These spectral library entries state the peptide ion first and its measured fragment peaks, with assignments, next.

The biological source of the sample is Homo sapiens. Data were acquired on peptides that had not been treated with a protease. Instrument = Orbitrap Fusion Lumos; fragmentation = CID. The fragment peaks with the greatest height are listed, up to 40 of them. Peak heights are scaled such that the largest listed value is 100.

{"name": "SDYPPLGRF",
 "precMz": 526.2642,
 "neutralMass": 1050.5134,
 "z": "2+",
 "mz_values": [151.072,151.081,178.255,178.265,182.082,293.113,311.124,316.166,334.728,343.703,366.130,368.182,375.767,379.209,410.192,417.177,425.235,431.871,443.725,445.171,463.183,476.318,508.254,509.368,509.405,511.241,536.203,540.267,585.377,589.347,641.318,673.321,683.271,686.400,740.384,849.466,865.421,868.553,869.360,886.436],
 "intensity_values": [4,5,100,9,8,6,4,3,2,30,11,3,15,5,3,1,21,3,3,3,4,7,4,1,16,4,3,5,2,14,3,3,1,36,8,1,3,7,11,2],
 "ion": ["","","","","","","","","","y6^2","b3","","","y3","","","y7^2","","b8^2","b4-H2O","b4","","","","","","","","","y5","","b6","","y6","","y7","","","","b8"]}
Certainty: very strong, 99%